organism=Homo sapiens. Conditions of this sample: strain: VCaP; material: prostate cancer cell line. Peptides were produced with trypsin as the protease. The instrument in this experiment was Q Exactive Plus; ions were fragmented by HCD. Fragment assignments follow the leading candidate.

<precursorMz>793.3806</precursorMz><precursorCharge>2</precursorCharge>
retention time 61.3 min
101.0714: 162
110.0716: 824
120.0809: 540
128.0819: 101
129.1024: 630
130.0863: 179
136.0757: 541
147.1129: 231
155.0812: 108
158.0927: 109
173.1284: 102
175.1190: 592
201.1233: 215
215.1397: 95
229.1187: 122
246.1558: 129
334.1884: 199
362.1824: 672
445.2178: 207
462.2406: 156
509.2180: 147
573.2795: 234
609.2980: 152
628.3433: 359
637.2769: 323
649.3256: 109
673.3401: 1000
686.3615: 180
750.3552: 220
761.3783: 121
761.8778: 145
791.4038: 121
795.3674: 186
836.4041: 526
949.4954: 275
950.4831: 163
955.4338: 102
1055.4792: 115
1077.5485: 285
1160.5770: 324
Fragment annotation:
175.1190 → y1
246.1558 → y2
673.3401 → y6
836.4041 → y7
949.4954 → y8
1077.5485 → y9
362.1824 → b3
509.2180 → b4
637.2769 → b5
750.3552 → b6
158.0927 → y1-NH3
445.2178 → b4-CH4SO
573.2795 → b5-CH4SO
686.3615 → b6-CH4SO
334.1884 → a3
761.3783 → precursor-CH4SO++
155.0812 → int PG
101.0714 → imm(Q)
110.0716 → imm(H)
136.0757 → imm(Y)
761.8778 → precursor-CH4SO++ isotope
Interpretation: [Gln->pyro-Glu]-QLHM[Oxidation]QLYPGWSAR
Match confidence: secure, 99%
Modifications: cyclisation to pyroglutamate on the N-terminus and oxidation on M4 | Formula: C72H104N20O19S | Calculated monoisotopic mass: 1584.7507 Da | Error: -2.6 ppm | Backbone bonds with an ion: 7 of 12 | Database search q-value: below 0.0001 | Precursor neutral mass: 1584.747 Da | Stretches of unproven order: Q1-H3, P8-S11